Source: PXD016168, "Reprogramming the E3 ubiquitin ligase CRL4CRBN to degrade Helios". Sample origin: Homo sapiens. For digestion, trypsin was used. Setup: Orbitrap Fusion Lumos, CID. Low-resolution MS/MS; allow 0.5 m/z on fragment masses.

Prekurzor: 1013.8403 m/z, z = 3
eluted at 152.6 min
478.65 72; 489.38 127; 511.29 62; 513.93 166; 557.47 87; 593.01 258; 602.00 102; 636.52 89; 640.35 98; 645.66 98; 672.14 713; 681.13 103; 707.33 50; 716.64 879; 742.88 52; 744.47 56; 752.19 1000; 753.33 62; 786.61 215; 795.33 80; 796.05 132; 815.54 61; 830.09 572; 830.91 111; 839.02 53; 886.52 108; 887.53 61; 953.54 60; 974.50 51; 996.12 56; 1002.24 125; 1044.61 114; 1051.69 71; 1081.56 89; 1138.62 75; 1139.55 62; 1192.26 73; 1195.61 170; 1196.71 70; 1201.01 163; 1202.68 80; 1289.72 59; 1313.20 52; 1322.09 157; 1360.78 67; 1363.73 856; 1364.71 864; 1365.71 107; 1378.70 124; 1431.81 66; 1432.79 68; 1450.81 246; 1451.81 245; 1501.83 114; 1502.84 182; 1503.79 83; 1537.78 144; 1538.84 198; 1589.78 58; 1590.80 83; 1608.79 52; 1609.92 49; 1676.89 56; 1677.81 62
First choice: (+229.16)-STAPSAAASASASAAASSPAGGGAEALELLEH - 99%
Mass error: -0.2 ppm | Intensity explained: 74% | Cleavages seen: 20 of 31 | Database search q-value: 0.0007 | Protein: Transcription intermediary factor 1-beta (TRIM28, Q13263) | Observed mass: 3038.499 Da | Specificity: one end was not made by the enzyme | Stretches of unproven order: S1-A3, P4-A6, S9-A10, S11-A12, P19-A20, G23-A24, E25-L27, E31-H32
What each peak is:
b3 489.38
y4 511.29
b12 2+ 602.00
y5 640.35
b14 2+ 681.13
b15 2+ 716.64
b16-H2O 2+ 742.88
b6 744.47
b16 2+ 752.19
b17-H2O 2+ 786.61
b17 2+ 795.33
b7 815.54
b18-H2O 2+ 830.09
b18 2+ 839.02
b8 886.52
y8 953.54
b10 1044.61
y10 1081.56
y11 1138.62
y12 1195.61
y12 isotope 1196.71
b27 2+ 1201.01
b12 1202.68
b13 1289.72
b29 2+ 1322.09
b14 1360.78
y14 1363.73
y14 isotope 1364.71
b30 2+ 1378.70
b15 1431.81
y15-H2O 1432.79
y15 1450.81
y15 isotope 1451.81
b16 1502.84
b16 isotope 1503.79
y16 1537.78
b17 1589.78
y17-H2O 1590.80
y17 1608.79
y17 isotope 1609.92
b18 1676.89
b18 isotope 1677.81